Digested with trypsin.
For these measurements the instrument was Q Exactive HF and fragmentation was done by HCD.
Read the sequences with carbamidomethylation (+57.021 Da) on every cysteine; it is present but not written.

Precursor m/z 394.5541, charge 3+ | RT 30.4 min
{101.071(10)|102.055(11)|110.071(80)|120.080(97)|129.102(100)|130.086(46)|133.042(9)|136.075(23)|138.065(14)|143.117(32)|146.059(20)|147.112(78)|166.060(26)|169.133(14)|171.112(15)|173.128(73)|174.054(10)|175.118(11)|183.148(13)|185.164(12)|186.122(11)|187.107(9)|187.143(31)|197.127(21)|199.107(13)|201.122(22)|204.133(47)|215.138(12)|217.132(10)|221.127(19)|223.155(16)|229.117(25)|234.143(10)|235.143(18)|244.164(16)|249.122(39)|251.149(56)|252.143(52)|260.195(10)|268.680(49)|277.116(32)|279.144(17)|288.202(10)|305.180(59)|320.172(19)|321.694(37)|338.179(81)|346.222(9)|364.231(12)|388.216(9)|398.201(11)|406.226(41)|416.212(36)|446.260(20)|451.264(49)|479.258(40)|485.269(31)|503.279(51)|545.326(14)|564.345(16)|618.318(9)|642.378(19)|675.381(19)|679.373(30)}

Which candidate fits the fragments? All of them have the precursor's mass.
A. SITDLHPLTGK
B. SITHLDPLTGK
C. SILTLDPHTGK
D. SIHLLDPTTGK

(D)
Matched b and y ions stand at 4 for A, 4 for B, 4 for C and 11 for D.

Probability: 0.99
Fragment annotation:
147.11 → y1 +K
204.13 → y2 +G
305.18 → y3 +T
406.23 → y4 +T
503.28 → y5 +P
252.14 → y5^2+
201.12 → b2 +SI
338.18 → b3 +H
451.26 → b4 +L
564.35 → b5 +L
679.37 → b6 +D
129.10 → y1-18
130.09 → y1-17
186.12 → y2-18
187.11 → y2-17
388.22 → y4-18
485.27 → y5-18
320.17 → b3-18
217.13 → b4-18^2+
173.13 → a2
171.11 → int. PT-28
199.11 → int. PT
223.16 → int. IH-28
229.12 → int. LD
251.15 → int. IH
364.23 → int. IHL
479.26 → int. HLLD
110.07 → Imm-H